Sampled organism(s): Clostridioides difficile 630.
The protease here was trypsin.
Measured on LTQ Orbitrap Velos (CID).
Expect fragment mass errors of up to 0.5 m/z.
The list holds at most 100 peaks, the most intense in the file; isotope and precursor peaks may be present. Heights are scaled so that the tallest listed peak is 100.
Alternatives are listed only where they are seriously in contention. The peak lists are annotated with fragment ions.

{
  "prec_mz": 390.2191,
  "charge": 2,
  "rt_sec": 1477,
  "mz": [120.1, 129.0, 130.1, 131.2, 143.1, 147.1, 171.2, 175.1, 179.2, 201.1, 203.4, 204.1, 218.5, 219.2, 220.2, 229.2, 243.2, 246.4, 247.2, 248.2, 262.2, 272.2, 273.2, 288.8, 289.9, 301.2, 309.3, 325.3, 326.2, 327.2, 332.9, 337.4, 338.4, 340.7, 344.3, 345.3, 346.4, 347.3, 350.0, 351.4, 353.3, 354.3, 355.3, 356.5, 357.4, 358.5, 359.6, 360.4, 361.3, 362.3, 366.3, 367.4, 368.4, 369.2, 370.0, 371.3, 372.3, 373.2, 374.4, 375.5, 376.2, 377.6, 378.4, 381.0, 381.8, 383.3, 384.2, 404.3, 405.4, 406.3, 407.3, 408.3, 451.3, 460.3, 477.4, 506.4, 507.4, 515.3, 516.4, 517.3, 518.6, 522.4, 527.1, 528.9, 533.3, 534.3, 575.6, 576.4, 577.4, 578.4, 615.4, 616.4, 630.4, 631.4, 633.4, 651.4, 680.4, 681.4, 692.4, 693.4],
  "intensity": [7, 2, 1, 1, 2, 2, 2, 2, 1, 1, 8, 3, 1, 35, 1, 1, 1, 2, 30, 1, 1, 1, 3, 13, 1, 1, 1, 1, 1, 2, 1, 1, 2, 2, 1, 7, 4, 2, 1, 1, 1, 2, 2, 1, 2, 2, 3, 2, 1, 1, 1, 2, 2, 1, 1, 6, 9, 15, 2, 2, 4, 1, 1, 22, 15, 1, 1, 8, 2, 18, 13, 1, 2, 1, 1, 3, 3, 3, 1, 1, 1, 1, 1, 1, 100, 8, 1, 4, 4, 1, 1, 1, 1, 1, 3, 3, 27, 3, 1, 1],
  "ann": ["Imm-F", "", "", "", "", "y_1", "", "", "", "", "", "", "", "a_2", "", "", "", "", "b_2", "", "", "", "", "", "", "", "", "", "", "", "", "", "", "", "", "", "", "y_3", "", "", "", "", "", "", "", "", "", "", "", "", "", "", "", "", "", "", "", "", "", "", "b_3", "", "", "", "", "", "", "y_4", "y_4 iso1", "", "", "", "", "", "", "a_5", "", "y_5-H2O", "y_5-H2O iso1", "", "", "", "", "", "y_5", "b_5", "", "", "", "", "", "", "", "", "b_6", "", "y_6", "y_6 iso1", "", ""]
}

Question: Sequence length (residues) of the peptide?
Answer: The peptide is 7 residues long.

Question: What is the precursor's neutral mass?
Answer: Taking the proton mass 1.00728 off the m/z and then multiplying by 2 gives 778.424 Da.

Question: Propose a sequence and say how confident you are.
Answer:
  VFEGTVK - 0.99

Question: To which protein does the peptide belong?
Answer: Elongation factor 4 (lepA, Q182F4), residues 216 to 222.

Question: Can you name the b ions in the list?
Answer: b2, b3, b5 and b6.

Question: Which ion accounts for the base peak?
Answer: That's y_5 at m/z 533.3, in other words the last 5 residues (EGTVK), charge 1+.